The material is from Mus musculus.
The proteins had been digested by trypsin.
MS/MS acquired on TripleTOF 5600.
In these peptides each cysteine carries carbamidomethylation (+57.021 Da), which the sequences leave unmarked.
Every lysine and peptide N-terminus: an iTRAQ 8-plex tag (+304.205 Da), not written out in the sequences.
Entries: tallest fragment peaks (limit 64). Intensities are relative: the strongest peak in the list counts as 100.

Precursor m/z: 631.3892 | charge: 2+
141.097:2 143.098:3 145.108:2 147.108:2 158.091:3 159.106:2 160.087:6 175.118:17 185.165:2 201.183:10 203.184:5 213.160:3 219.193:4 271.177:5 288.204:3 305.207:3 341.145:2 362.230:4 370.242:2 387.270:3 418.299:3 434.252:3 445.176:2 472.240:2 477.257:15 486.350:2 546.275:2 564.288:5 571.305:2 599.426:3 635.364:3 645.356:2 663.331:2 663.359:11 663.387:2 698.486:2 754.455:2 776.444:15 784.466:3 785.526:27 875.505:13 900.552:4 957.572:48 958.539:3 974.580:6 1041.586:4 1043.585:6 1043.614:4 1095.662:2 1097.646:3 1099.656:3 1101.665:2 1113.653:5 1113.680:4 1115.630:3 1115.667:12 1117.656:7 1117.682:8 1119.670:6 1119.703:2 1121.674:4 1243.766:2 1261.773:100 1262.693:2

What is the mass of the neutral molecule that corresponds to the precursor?
In daltons, 1260.764, from (m/z − 1.00728) × 2.

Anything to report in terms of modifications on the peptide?
Nope.

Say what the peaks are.
y1 +R: 175.118
y2 +L: 288.204
y3 +V: 387.270
y5 +IV: 599.426
y6 +V: 698.486
y7 +S: 785.526
y8 +D: 900.552
b1 +G: 362.230
b2 +D: 477.257
b3 +S: 564.288
b4 +V: 663.359
b5 +I: 776.444
b6 +V: 875.505
b7 +V: 974.580
y1-NH3: 158.091
y2-NH3: 271.177
y3-NH3: 370.242
b3-H2O: 546.275
b4-H2O: 645.356
a4: 635.364
p: 1261.773

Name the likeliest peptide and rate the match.
* GDSVIVVLR - 0.99

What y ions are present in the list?
y1, y2, y3, y5, y6, y7 and y8.

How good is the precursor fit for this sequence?
The expected m/z is 631.3927, making the error -5.5 ppm.

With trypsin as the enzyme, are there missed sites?
No missed cleavages.

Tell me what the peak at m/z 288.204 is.
m/z: 288.204 | Ion: y2 | Description: the last 2 residues (LR), charge 1+